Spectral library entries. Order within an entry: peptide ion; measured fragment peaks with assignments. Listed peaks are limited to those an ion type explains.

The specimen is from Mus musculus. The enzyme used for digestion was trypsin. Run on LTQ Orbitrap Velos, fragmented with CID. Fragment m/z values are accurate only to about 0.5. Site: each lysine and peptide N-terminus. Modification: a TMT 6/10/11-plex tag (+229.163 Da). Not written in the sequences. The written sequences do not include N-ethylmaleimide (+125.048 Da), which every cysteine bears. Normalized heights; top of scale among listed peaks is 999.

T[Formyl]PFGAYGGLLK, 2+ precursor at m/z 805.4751
331.21	84	a1+
359.23	288	b1+
376.29	249	y1+
489.46	180	y2+
575.40	79	a3+
602.60	86	y3+
603.49	161	b3+
626.41	107	y10++
659.44	88	y4+
660.37	119	b4+
716.49	376	y5+
717.37	112	y5+ 13C
731.45	268	b5+
732.38	91	b5+ 13C
796.45	118	p-H2O++
879.55	308	y6+
894.47	180	b6+
950.59	117	y7+
1007.56	231	y8+
1008.51	136	b8+
1121.46	235	b9+
1234.54	217	b10+
1251.65	999	y10+
1252.73	252	y10+ 13C
Est. probability: 90%